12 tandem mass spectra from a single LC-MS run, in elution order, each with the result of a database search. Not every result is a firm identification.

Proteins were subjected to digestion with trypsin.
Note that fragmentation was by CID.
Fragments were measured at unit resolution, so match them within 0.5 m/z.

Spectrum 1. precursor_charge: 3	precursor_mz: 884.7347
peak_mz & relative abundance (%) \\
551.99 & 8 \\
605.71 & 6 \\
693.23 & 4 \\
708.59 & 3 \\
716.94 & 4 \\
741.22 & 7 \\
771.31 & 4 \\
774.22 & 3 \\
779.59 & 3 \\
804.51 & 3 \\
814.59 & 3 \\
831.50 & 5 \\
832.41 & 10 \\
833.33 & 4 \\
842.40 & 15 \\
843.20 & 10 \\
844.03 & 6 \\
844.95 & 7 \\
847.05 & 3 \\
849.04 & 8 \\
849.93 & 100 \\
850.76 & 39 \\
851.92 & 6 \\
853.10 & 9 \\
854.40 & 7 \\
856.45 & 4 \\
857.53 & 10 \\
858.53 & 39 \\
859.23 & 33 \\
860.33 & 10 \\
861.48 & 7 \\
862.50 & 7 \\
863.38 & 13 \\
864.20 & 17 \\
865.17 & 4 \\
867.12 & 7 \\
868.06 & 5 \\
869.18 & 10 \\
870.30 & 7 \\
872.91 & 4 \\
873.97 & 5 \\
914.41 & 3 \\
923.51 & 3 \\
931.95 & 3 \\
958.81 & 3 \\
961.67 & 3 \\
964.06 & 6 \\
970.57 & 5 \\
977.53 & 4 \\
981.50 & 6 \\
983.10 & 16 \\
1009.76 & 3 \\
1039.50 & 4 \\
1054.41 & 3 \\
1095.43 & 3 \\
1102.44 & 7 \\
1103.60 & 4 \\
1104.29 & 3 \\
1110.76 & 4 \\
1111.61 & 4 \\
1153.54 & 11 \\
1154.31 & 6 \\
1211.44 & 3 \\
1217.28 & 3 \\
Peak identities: none made
Ranking: none found

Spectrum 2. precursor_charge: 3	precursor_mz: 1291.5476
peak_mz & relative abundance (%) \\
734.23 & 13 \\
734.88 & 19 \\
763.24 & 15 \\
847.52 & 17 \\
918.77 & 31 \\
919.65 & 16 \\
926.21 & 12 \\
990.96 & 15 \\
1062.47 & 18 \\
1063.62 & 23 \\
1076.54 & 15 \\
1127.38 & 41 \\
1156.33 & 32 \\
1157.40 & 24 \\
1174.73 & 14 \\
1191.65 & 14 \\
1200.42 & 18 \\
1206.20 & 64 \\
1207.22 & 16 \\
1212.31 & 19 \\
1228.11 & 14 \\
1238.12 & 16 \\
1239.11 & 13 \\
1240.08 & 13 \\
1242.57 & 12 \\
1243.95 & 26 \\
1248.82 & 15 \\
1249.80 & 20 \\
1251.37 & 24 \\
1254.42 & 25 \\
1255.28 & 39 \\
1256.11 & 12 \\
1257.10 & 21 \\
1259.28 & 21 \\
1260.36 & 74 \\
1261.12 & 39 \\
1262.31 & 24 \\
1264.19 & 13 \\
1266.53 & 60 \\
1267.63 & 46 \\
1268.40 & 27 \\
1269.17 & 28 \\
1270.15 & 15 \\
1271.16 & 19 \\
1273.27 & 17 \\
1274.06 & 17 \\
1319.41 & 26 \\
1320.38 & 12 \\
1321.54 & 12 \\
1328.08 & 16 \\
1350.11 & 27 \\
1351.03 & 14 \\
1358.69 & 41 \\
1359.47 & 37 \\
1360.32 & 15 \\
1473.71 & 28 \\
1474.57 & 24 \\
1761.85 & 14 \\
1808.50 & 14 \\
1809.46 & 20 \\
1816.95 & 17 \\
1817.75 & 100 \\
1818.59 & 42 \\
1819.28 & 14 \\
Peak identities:
926.21 → y8
1156.33 → y10
1319.41 → y11
918.77 → b19^2+
990.96 → b21^2+
1076.54 → b24^2+
1127.38 → b25^2+
1358.69 → b30^2+
1473.71 → b32^2+
1817.75 → b38^2+
1808.50 → b38-H2O^2+
1157.40 → y10 13C
1320.38 → y11 13C
Ranking:
- GFGSFRFPSGNQGGAGPSQGSGGGTGGSVYTEDNDDDLYG selected as M+1 (confidence 0.35)
- GFGSFRFPSGNQ[Deamidated]GGAGPSQGSGGGTGGSVYTEDNDDDLYG (confidence 0.15)
- GFGSFRFPSGNQGGAGPSQGSGGGTGGSVYTEDN[Deamidated]DDDLYG (confidence 0.10)
- GFGSFRFPSGN[Deamidated]QGGAGPSQGSGGGTGGSVYTEDNDDDLYG (confidence 0.10)

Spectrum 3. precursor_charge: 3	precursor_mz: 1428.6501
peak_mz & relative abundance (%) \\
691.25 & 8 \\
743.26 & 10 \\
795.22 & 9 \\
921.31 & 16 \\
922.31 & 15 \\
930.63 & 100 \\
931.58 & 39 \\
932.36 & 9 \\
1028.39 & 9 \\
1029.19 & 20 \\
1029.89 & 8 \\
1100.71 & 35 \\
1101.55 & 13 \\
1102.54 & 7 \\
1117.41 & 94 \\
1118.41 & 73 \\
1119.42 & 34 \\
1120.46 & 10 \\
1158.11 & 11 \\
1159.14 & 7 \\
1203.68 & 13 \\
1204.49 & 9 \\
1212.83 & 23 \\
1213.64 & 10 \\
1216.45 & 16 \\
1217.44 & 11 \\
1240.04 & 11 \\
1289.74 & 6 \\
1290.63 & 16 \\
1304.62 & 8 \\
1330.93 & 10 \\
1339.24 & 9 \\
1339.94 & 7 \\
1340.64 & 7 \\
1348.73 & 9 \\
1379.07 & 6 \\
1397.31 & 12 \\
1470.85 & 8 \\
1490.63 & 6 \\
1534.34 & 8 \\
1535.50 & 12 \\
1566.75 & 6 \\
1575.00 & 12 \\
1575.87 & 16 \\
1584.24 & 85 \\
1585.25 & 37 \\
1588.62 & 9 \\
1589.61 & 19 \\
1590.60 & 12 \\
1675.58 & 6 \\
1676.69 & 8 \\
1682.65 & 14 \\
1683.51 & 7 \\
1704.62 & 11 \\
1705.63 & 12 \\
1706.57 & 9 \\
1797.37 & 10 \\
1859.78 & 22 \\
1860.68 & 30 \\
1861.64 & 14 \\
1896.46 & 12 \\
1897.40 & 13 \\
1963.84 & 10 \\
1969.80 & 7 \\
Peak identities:
691.25 → y6
921.31 → y8
1117.41 → y10
1216.45 → y11
1589.61 → y14
795.22 → y14^2+
1676.69 → y15
1860.68 → y17
1029.19 → y19^2+
1100.71 → y21^2+
1240.04 → y23^2+
1290.63 → y24^2+
1339.94 → y25^2+
1896.46 → y35^2+
1704.62 → b15
1212.83 → b22^2+
1584.24 → b29^2+
1682.65 → b31^2+
1797.37 → b33^2+
1963.84 → b36^2+
1203.68 → b22-H2O^2+
1339.24 → b25-H2O^2+
1304.62 → b24^2+ or b11
1118.41 → y10 13C
1217.44 → y11 13C
1590.60 → y14 13C
1705.63 → b15 13C
1861.64 → y17 13C
Ranking:
- VEYTPYEEGVHSVDVTYDGSPVPSSPFQ[Deamidated]VPVTEGC[Carbamidomethyl]DPSR (confidence 0.70)

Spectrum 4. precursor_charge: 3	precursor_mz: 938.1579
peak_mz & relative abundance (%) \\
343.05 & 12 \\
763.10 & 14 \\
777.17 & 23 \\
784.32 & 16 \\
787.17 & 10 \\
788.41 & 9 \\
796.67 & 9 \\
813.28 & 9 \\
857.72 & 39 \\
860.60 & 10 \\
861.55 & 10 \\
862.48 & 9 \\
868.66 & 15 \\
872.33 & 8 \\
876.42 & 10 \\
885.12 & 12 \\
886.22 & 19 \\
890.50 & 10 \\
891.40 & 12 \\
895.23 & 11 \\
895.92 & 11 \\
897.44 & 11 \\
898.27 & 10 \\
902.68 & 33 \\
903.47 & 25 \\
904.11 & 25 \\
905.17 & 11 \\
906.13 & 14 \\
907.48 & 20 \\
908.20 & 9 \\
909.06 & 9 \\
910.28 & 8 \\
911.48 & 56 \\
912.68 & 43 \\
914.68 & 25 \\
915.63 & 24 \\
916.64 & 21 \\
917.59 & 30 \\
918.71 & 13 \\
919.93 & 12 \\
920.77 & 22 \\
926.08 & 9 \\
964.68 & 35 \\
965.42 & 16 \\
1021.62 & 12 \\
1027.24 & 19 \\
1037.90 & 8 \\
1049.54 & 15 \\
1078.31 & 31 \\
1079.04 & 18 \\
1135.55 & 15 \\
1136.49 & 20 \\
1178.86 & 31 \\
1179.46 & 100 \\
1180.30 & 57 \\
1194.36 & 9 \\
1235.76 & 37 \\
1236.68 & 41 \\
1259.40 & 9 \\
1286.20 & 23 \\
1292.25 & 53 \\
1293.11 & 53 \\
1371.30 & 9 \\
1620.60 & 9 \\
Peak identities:
891.40 → y17^2+
964.68 → y18^2+
1049.54 → y20^2+
1078.31 → y21^2+
1135.55 → y22^2+
1179.46 → y23^2+
1235.76 → y24^2+
1292.25 → y25^2+
343.05 → b3
908.20 → b19-H2O^2+
Ranking:
- TQLISDGGIFDQVVSTGGGGH[Carbamidomethyl]VQLLTR (confidence 0.20)
- TQLISDGGIFD[Carbamidomethyl]QVVSTGGGGHVQLLTR (confidence 0.10)

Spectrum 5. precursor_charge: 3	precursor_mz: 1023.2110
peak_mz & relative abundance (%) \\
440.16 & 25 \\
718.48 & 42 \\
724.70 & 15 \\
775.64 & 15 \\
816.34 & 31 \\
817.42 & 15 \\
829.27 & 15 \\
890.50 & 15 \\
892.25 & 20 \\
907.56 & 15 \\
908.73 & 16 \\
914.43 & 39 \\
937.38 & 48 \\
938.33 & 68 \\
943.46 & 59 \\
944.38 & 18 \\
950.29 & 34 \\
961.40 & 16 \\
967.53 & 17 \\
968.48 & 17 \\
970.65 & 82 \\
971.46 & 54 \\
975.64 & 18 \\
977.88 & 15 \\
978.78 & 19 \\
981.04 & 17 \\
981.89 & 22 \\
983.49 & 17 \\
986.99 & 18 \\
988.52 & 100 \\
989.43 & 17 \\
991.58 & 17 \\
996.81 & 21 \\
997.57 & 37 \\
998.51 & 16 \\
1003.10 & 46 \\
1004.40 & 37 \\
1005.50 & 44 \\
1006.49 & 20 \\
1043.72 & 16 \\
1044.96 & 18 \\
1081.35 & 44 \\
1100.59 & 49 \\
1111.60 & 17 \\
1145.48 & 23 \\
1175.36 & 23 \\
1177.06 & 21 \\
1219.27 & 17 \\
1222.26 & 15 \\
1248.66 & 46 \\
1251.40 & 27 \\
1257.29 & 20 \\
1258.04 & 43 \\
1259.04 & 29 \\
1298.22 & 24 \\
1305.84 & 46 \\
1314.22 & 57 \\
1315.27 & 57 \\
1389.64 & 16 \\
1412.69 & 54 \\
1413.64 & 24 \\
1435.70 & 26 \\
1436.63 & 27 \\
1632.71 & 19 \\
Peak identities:
440.16 → y4
983.49 → y9
1111.60 → y10
1435.70 → y13
718.48 → y13^2+
775.64 → y14^2+
967.53 → y18^2+
1145.48 → y21^2+
1436.63 → y27^2+
907.56 → b9
1389.64 → b13
816.34 → b16^2+
978.78 → b19^2+
1258.04 → b24^2+
1314.22 → b25^2+
1412.69 → b27^2+
890.50 → b9-NH3
1248.66 → b24-H2O^2+
1222.26 → b23^2+ or y23-H2O^2+
Ranking:
- HGLANLTAELLQQGANPNLQTEEALPVPK selected as M+1 (confidence 0.65)
- HGLAN[Deamidated]LTAELLQQGANPNLQTEEALPVPK (confidence 0.10)
- HGLANLTAELLQQGAN[Deamidated]PNLQTEEALPVPK (confidence 0.05)

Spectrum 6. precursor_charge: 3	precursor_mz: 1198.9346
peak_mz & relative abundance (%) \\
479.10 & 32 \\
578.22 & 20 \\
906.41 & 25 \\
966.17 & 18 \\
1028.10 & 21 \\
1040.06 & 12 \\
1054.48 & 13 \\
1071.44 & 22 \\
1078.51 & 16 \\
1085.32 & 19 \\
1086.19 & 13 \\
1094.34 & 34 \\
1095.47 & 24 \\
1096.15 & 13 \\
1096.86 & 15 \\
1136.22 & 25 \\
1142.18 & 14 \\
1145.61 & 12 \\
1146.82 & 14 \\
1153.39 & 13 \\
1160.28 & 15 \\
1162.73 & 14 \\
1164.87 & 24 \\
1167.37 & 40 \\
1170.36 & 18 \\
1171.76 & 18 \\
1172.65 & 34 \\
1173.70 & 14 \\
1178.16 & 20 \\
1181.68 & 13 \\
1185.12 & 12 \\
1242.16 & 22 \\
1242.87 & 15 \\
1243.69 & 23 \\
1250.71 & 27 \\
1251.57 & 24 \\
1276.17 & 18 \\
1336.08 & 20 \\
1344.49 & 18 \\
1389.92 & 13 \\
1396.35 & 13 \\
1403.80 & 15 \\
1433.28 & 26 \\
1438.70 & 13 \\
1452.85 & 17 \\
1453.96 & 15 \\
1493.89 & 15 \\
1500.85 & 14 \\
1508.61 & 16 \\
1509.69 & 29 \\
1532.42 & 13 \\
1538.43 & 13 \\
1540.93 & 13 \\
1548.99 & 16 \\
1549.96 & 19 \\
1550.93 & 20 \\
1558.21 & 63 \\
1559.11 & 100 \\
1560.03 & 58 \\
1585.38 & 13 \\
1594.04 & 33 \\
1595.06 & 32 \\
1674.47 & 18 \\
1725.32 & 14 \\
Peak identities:
479.10 → y4
578.22 → y5
906.41 → y8
1094.34 → y10
1438.70 → y13
1078.51 → b21^2+
1250.71 → b24^2+
1344.49 → b26^2+
1508.61 → b29^2+
1558.21 → b30^2+
1594.04 → b31^2+
1185.12 → b23-H2O^2+
1095.47 → y10 13C
Ranking:
- SVAQRTEDSGLQTQVIAAATQC[Carbamidomethyl]ALSTSQLVAC[Carbamidomethyl]TK selected as M+1 (confidence 0.35)

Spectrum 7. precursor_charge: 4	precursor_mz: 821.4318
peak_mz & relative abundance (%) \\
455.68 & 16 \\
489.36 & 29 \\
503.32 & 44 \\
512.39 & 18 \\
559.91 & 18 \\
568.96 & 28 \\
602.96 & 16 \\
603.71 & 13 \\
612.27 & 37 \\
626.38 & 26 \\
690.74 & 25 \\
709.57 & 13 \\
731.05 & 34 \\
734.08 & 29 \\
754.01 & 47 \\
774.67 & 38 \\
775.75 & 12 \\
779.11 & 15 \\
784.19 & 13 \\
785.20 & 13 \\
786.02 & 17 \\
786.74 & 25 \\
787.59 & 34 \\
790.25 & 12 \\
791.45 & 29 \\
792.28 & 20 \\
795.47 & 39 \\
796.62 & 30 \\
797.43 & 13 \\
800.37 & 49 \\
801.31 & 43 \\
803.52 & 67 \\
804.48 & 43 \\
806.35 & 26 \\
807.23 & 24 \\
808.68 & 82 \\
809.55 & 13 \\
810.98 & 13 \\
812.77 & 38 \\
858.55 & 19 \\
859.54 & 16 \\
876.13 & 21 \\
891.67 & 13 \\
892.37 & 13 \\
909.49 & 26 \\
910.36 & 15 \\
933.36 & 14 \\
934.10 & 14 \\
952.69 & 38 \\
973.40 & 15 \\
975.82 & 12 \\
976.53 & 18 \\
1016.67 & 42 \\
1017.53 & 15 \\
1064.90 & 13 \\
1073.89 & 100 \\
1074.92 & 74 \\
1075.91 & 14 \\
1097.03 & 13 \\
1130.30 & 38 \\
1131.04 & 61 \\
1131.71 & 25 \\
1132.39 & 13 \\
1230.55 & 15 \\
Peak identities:
602.96 → y10^2+
858.55 → y15^2+
952.69 → y17^2+
1016.67 → y18^2+
1073.89 → y19^2+
1131.04 → y20^2+
1230.55 → y22^2+
612.27 → b5
512.39 → b9^2+
568.96 → b10^2+
626.38 → b11^2+
734.08 → b13^2+
933.36 → b17^2+
806.35 → b7-NH3
892.37 → b8-H2O
Ranking:
- IRVENPNSLLDQSTALLTLWVDREGEN[Deamidated]AK (confidence 0.80)

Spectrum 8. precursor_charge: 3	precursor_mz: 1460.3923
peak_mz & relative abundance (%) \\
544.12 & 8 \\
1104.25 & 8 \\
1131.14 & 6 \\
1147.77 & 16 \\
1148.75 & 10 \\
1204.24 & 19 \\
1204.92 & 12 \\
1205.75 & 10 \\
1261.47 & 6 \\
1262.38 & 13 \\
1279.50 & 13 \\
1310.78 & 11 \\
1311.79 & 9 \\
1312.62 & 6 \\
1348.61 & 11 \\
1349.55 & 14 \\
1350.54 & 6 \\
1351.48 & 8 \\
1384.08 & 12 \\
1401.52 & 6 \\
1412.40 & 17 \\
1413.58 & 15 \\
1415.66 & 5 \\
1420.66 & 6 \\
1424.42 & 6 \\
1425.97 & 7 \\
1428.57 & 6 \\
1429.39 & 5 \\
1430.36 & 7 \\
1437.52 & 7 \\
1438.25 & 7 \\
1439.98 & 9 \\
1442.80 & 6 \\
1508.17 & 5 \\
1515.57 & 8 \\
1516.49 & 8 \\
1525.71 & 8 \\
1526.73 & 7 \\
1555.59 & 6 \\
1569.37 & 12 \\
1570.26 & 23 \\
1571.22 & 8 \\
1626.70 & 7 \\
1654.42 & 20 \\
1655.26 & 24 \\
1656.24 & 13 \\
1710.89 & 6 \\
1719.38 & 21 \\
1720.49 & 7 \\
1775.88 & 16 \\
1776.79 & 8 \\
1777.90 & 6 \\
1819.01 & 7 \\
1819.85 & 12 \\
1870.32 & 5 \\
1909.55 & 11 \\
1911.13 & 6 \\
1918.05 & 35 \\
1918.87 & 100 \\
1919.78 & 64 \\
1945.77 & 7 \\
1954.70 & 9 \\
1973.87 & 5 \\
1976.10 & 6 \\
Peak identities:
1348.61 → y11
1104.25 → y18^2+
1147.77 → y19^2+
1204.24 → y20^2+
1412.40 → y24^2+
1525.71 → y26^2+
1569.37 → y27^2+
1654.42 → y29^2+
1819.01 → y32^2+
1918.05 → y34^2+
1384.08 → y37^3+
544.12 → b5
1442.80 → b14
1515.57 → b28^2+
Ranking:
- TQSNLPTSLEGLSNLSDVDLSC[Carbamidomethyl]NDLTRVPEC[Carbamidomethyl]LYTLPSLR selected as M+1 (confidence 0.85)

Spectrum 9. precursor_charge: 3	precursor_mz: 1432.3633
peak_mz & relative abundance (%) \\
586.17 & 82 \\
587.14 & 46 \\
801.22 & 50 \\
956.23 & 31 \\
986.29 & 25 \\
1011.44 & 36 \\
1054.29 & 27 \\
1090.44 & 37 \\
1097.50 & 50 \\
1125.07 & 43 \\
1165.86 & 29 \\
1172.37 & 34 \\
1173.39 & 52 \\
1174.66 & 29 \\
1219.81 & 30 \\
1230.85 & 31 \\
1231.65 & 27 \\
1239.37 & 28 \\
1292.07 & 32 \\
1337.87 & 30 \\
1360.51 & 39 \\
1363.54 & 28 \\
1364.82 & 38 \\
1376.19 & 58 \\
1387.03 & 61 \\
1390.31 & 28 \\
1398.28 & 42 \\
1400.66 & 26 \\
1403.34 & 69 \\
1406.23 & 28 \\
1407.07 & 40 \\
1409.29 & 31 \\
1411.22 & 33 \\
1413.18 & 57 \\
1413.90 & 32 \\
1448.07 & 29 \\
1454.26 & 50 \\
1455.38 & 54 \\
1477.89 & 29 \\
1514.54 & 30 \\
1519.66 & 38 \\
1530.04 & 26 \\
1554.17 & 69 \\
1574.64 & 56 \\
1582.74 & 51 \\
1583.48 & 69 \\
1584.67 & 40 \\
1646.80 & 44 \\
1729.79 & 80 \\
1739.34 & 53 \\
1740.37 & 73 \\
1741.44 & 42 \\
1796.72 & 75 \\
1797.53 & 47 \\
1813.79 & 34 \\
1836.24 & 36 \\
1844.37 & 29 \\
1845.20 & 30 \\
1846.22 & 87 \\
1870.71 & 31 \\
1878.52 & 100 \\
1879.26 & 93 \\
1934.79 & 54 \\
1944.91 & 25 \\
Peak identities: none made
Ranking: unassigned

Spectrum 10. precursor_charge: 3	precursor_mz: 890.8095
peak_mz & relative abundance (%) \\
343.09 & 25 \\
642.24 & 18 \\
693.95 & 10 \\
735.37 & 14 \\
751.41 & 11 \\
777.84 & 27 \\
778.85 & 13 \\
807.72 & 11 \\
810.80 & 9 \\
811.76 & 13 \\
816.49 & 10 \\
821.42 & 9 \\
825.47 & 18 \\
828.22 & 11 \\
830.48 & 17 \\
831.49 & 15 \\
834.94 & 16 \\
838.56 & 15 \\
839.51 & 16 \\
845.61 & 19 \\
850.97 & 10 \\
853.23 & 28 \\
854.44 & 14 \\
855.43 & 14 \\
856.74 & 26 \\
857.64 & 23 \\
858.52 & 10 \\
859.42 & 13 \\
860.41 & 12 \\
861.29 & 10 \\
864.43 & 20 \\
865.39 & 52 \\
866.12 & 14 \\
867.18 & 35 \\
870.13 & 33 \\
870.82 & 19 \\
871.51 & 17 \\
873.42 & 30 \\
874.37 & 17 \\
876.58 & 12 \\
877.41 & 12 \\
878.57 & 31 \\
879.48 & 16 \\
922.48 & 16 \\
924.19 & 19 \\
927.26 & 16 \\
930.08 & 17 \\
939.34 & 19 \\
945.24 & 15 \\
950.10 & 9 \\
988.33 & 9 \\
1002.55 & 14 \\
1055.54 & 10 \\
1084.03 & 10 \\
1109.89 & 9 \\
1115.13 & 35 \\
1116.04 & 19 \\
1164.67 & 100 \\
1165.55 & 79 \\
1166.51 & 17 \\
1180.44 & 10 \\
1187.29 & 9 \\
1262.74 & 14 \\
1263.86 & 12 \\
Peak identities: none made
Ranking: unidentified

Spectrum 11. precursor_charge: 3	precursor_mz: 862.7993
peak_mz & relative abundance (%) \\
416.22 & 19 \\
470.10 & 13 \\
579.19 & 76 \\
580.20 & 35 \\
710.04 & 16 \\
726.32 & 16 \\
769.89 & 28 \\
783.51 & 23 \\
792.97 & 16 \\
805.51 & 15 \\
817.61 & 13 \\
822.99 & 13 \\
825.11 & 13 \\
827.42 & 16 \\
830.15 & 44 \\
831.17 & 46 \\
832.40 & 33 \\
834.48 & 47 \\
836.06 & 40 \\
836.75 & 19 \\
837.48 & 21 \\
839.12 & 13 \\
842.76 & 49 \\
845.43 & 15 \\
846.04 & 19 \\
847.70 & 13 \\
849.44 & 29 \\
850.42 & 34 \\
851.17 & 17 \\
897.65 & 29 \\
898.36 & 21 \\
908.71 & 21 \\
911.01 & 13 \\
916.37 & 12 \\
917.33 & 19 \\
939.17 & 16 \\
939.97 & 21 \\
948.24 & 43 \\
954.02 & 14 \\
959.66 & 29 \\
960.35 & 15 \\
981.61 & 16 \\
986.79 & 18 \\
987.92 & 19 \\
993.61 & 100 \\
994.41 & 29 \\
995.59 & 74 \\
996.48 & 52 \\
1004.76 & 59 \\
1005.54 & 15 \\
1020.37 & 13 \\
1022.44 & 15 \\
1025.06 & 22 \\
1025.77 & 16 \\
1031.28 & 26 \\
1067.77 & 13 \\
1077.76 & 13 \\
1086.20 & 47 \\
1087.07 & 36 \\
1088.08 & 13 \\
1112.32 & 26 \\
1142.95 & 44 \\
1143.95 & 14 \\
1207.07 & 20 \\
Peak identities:
416.22 → y3
579.19 → y4
783.51 → b14^2+
897.65 → b16^2+
948.24 → b17^2+
1004.76 → b18^2+
1086.20 → b19^2+
1142.95 → b20^2+
831.17 → b15-H2O^2+
939.17 → b17-H2O^2+
995.59 → b18-H2O^2+
908.71 → y7 or y16-H2O^2+
580.20 → y4 13C
Ranking:
- [Carbamidomethyl]-LRELPSGLLDGLEDLDTLYLQR (confidence 0.55)
- LRE[Carbamidomethyl]LPSGLLDGLEDLDTLYLQR (confidence 0.05)

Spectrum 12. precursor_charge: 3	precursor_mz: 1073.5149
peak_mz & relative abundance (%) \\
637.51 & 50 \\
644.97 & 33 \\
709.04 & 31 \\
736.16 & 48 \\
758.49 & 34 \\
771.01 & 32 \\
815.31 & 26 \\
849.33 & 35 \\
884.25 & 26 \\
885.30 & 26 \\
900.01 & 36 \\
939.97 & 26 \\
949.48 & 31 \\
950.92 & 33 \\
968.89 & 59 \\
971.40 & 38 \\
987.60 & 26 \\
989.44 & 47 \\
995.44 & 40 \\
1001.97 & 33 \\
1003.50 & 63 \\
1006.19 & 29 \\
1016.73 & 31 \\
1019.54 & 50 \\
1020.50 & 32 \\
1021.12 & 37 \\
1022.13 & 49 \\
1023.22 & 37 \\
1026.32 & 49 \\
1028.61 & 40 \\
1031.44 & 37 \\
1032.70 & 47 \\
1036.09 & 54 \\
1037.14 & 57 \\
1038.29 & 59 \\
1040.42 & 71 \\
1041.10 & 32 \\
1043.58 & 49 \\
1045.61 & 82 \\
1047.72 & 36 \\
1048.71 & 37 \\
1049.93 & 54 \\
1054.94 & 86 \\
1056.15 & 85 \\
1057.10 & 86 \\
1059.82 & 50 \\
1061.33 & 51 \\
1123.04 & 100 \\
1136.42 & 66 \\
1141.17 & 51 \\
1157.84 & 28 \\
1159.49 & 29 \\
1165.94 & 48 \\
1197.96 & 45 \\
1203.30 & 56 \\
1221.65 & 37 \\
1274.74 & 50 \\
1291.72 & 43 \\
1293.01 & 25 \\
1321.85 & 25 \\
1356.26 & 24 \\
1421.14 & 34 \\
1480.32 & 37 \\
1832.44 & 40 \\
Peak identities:
736.16 → y6
950.92 → y16^2+
1221.65 → y21^2+
1203.30 → b11
1480.32 → b13
1159.49 → b21-H2O^2+ or b21-NH3^2+
Ranking:
- SEMESVLAQLDNYGQQELADLFVNYNVK selected as M+1 (confidence 0.20)
- SEMESVLAQLDN[Deamidated]YGQQELADLFVNYNVK (confidence 0.10)